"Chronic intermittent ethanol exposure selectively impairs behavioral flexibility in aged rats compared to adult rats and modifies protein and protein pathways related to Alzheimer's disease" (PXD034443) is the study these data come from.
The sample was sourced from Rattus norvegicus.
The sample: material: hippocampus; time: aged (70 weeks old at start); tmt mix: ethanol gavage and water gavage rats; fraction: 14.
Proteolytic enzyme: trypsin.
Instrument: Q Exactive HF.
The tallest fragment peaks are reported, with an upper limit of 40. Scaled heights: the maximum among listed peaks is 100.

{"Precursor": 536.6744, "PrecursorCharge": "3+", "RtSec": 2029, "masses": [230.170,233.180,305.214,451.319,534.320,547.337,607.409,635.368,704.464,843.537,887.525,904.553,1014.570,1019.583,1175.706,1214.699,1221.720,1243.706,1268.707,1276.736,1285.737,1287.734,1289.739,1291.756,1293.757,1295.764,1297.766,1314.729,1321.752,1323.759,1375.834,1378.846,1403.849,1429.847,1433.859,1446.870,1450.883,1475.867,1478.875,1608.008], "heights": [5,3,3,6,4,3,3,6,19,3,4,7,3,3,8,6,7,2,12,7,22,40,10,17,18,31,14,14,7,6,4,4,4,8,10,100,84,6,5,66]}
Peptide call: [+304.2071]-TVQIASRPK[+304.2071]
Confidence: probable
Chemical formula: C59[13C]14H128N16[15N]4O19
Calculated monoisotopic mass: 1607.0016 Da
Precursor mass error: -0.1 ppm
Backbone bonds with an ion: 2 of 8
Source protein: RNA-binding protein with serine-rich domain 1 (Rnps1, A0A8I6AF86)
Observed mass: 1607.001 Da
Order not fixed by the main ion series: T1-S6, R7-P8
What each peak is:
ion	m/z
tag ion	305.21
y1	451.32
y3	704.46
b6-NH3	887.53
b6	904.55
precursor	1608.01